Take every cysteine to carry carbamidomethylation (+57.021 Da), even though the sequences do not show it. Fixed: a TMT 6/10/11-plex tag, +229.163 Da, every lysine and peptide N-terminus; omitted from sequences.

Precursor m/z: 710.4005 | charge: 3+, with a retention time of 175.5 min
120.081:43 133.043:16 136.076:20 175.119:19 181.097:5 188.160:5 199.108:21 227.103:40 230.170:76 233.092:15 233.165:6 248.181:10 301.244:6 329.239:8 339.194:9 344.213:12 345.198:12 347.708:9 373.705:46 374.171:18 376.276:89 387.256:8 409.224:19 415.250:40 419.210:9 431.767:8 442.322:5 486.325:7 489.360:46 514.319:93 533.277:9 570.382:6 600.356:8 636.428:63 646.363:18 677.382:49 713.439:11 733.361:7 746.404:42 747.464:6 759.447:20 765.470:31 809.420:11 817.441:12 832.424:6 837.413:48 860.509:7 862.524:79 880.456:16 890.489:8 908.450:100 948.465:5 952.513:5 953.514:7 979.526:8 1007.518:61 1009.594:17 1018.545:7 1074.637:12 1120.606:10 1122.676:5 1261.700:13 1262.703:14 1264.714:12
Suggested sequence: NAVYCAVIFPEFLK (confidence 99%)
Theoretical neutral mass: 2128.1797 Da
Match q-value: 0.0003
Protein: FHF complex subunit HOOK-interacting protein 1B (FHIP1B, Q8N612)
Residues: 923-936
Precursor neutral mass: 2128.180 Da
Labelled peaks: b6 = 908.450 | b3 = 514.319 | y1 = 376.276 | y5 = 862.524 | cleaved tag = 230.170 | y3 = 636.428 | b7 = 1007.518 | b4 = 677.382 | b5 = 837.413 | y2 = 489.360 | immonium F = 120.081 | b2 = 415.250 | internal PE = 227.103 | y4 = 765.470 | internal PE-CO = 199.108 | immonium Y = 136.076 | internal FPE = 374.171 | y6 = 1009.594 | a6 = 880.456 | immonium C(cam) = 133.043 | b1 = 344.213 | a5 = 809.420 | b8 = 1120.606 | y5++ = 431.767 | a7 = 979.526 | a2 = 387.256 | a3 = 486.325 | y4-H2O = 747.464 | y7 = 1122.676

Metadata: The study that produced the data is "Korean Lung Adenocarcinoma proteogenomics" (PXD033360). Material from Homo sapiens was analysed. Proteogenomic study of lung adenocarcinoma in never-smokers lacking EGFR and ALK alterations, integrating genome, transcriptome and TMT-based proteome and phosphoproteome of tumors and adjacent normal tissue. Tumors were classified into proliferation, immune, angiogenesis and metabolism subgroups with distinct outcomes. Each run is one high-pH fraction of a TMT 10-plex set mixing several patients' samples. Experimental condition: material: lung tissue; clinical group: never-smoker lung adenocarcinoma without EGFR or ALK alteration; extract: tryptic peptides, high-pH reversed-phase fraction, global proteome; fraction: 20. enzyme=trypsin. The mass spectrometer used was Q Exactive, with HCD as the fragmentation method.